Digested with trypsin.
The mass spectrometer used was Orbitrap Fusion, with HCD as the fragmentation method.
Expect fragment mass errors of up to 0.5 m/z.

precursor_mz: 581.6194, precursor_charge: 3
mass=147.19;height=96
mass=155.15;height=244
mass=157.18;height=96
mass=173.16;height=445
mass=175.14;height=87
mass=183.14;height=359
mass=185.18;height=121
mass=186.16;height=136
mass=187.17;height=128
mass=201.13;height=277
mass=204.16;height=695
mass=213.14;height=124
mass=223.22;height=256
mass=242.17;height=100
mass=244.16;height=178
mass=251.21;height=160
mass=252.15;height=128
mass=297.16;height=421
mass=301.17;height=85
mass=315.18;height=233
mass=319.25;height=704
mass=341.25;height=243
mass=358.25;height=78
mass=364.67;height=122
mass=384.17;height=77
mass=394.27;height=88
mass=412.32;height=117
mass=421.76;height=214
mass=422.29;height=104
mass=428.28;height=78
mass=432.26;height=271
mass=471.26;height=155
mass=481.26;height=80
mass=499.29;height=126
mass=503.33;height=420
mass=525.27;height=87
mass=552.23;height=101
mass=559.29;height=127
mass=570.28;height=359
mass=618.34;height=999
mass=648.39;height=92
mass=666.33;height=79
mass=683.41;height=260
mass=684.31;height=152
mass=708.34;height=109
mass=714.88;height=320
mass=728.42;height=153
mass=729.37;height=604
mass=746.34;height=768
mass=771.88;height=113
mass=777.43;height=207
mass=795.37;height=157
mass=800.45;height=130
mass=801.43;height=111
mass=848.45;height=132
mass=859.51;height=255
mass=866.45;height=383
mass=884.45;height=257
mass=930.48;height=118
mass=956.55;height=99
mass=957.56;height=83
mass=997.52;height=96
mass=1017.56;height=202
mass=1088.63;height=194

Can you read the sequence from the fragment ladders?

The precursor at m/z 581.6194 with charge 3+ has a neutral mass of 1741.836 Da.

y-ion ladder, read starting at the C-terminus, from H2O plus a proton (19.018):
y1 147.19: +128.17 = K/Q
y2 204.16: +56.97 = G
y3 319.25: +115.09 = D
y4 432.26: +113.01 = L/I
y5 503.33: +71.07 = A
y6 618.34: +115.01 = D
y7 746.34: +128.00 = K/Q
y8 859.51: +113.17 = L/I
y9 930.48: +70.97 = A
y10 1017.56: +87.08 = S
y11 1088.63: +71.07 = A
End of the y ladder to MH+: 654.21 = an unresolved gap

Here is the b series, read from the N-terminus and starting from a proton (1.007):
b2 201.13: +200.12 = a gap that may be A + E, or L/I + S, or T + V (this step gives no order)
b3 315.18: +114.05 = N
b4 412.32: +97.14 = P
b(n) 884.45: +472.13 = an unresolved gap
b(n) 997.52: +113.07 = L/I

b 412.32 plus y 1088.63 differs from the neutral mass plus two protons by 242.90 = a gap that may be D + K/Q, or E + N, or G + W, or R + S (this step gives no order)

Partial sequence: (200.12 Da)NP(242.90 Da)ASAL(K/Q)DALDG(K/Q). Read L as L or I.

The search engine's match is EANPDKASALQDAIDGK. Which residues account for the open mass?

200.12 = EA (calculated 200.080)
242.90 = DK (calculated 243.122)
Peptide mass: 1741.848 Da (calculated).

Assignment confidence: confident, 99%
Peaks accounted for:
ion	m/z
y1+	147.19
y2+	204.16
y3+	319.25
y4+	432.26
y5+	503.33
y6+	618.34
y7+	746.34
y8+	859.51
y9+	930.48
y10+	1017.56
y11+	1088.63
y13++	666.33
y14++	714.88
y15++	771.88
b2+	201.13
b3+	315.18
b4+	412.32
b9+	884.45
b10+	997.52
y2-H2O+	186.16
y3-H2O+	301.17
y7-H2O+	728.42
y7-NH3+	729.37
b2-H2O+	183.14
b3-H2O+	297.16
b4-H2O+	394.27
b7-H2O+	708.34
b8-H2O+	795.37
b9-H2O+	866.45
a2+	173.16
a4+	384.17
b10++ or a5+	499.29